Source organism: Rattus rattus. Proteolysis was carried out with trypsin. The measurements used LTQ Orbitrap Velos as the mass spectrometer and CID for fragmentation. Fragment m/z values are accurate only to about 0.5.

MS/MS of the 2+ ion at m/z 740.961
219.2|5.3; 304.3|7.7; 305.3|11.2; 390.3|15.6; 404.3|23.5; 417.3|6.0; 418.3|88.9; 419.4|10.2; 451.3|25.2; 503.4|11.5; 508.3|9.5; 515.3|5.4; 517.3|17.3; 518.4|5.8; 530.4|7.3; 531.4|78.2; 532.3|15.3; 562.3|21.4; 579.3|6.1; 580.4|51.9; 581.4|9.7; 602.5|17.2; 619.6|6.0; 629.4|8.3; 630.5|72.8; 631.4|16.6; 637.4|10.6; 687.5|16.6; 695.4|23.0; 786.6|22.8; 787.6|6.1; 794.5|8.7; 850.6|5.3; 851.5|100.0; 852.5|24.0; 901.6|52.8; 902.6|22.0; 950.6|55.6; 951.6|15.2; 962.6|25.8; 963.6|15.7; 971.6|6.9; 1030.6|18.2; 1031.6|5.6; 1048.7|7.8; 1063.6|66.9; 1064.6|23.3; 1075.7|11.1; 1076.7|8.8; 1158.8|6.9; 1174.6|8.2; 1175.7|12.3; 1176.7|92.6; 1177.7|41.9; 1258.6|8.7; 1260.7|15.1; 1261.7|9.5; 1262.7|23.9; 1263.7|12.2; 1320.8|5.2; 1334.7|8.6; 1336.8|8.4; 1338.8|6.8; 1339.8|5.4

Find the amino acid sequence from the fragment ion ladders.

The neutral mass calculated from the precursor m/z 740.961 and charge 2+ is 1479.907 Da.

Take water plus a proton (19.018) as the start and read the y series from the C-terminus:
y1 451.3: +432.3 = K(+304.21)
y2 580.4: +129.1 = E
y3 695.4: +115.0 = D
y4 794.5: +99.1 = V
y5 851.5: +57.0 = G
y6 950.6: +99.1 = V
y7 1063.6: +113.0 = L/I
The whole peptide (MH+) lies 417.3 above the last y ion, matching L/I with the terminal +304.21

The b ladder begins at 1.007 (a proton) and is read from the N-terminus:
b1 418.3: +417.3 = L/I with the terminal +304.21
b2 531.4: +113.1 = L/I
b3 630.5: +99.1 = V
b4 687.5: +57.0 = G
b5 786.6: +99.1 = V
b6 901.6: +115.0 = D
b7 1030.6: +129.0 = E
MH+ - H2O - last b ion: 432.3 = K(+304.21)

The matched peptide is [+304.2054]-LLVGVDEK[+304.2054], calculated mass 1479.912 Da. Telling L from I takes more than these masses.

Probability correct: 99%
Marked peaks: 390.3 [a1], 417.3 [y5-H2O^2], 418.3 [b1], 419.4 [b1+i], 451.3 [y1], 503.4 [a2], 531.4 [b2], 532.3 [b2+i], 562.3 [y2-H2O], 580.4 [y2], 581.4 [y2+i], 602.5 [a3], 630.5 [b3], 631.4 [b3+i], 687.5 [b4], 695.4 [y3], 786.6 [b5], 787.6 [b5+i], 794.5 [y4], 851.5 [y5], 852.5 [y5+i], 901.6 [b6], 902.6 [b6+i], 950.6 [y6], 951.6 [y6+i], 1030.6 [b7], 1031.6 [b7+i], 1063.6 [y7], 1064.6 [y7+i]